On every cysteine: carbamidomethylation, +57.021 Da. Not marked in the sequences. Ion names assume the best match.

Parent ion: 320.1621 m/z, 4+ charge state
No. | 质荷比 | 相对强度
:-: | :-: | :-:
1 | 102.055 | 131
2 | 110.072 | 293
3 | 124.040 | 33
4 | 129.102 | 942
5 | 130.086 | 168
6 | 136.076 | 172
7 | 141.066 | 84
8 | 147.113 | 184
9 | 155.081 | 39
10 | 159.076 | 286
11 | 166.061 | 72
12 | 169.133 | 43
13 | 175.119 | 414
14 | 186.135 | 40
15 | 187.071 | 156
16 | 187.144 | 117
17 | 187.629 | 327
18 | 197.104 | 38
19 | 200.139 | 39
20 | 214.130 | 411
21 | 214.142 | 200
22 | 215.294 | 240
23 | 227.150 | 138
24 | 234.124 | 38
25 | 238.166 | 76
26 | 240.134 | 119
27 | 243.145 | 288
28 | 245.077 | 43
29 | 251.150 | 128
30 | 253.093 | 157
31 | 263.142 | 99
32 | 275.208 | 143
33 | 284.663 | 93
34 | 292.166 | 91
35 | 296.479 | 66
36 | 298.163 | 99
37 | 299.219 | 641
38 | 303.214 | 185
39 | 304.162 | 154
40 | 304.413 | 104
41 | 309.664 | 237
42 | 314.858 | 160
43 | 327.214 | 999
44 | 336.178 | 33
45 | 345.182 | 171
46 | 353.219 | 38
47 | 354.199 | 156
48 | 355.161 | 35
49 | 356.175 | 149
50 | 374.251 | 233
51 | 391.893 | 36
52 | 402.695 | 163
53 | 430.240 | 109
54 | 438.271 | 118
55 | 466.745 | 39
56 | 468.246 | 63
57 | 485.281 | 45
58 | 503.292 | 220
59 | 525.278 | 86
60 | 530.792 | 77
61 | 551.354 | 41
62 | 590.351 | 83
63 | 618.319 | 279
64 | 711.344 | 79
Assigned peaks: 175.119 is y1, 303.214 is y2, 374.251 is y3, 187.629 is y3(2+), 503.292 is y4, 618.319 is y5, 309.664 is y5(2+), 345.182 is y6(2+), 402.695 is y7(2+), 214.130 is b2, 327.214 is b3, 485.281 is y4-18, 243.145 is y4-18(2+), 336.178 is y6-18(2+), 197.104 is b2-17, 525.278 is b5-64, 711.344 is b7-64, 186.135 is a2, 299.219 is a3, 304.162 is precursor-64(4+), 159.076 is int. DA-28, 187.071 is int. DA, 200.139 is int. AK, 245.077 is int. DE, 102.055 is imm E, 304.413 is precursor-64(4+) iso1
Match: RGLM(ox)DADEAKR
How sure: 0.99
Elemental formula: C50H88N18O19S; Theoretical neutral mass: 1276.6194 Da; Bond coverage: 9 of 10

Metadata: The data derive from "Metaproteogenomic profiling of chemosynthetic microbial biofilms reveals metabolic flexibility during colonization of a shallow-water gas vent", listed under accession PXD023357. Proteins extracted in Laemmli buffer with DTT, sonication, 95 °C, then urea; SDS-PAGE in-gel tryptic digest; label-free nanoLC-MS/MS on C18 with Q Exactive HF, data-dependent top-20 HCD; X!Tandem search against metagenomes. Sample details: organism: microbial mat metagenome (Epsilon- and Gammaproteobacteria); material: filamentous microbial biofilm; setting: shallow-water marine gas vent, about 3 m depth; extract: total protein, Laemmli buffer and urea, in-gel trypsin digest; method: label-free nanoLC-MS/MS, C18, Q Exactive HF, data-dependent acquisition. Digestion enzyme: trypsin.